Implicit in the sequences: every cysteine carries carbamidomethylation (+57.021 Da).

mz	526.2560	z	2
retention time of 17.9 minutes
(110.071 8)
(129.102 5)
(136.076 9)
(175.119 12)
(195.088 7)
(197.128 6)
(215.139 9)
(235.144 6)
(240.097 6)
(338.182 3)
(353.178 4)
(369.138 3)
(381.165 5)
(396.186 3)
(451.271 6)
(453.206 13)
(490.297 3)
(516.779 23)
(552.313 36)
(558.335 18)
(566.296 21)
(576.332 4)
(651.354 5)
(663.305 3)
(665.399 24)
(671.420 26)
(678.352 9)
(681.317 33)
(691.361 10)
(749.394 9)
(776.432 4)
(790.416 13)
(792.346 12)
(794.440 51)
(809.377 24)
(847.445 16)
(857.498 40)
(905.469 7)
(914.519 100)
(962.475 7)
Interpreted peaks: 175.119 is y1; 453.206 is y3; 566.296 is y4; 681.317 is y5; 809.377 is y6; 663.305 is y5-H2O; 792.346 is y6-NH3; 396.186 is y6-H2O^2; 353.178 is b3-H2O; 215.139 is a2; 136.076 is immonium Y
Proposed peptide: ELQDLYDR (high)
Elemental formula: C45H70N12O17 | Share of listed intensity explained: 24% | Backbone bonds with an ion: 5 of 7 | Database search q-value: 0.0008
Probable co-eluting peptide: HGWIAVVNR [z=2] - 195.088 is b2; 381.165 is b3; 558.335 is y5; 671.420 is y6; 857.498 is y7; 914.519 is y8

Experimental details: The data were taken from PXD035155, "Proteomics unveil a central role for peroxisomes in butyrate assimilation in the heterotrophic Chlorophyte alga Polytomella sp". Sample source (organism): Polytomella sp. SAG 198.80. Recorded for this sample: strain: SAG 198.80; material: cells; medium: HBP medium with butyrate (1 gC/L); time: exponential growth phase. For digestion, trypsin was used. Mass spectrometer used: Q Exactive HF.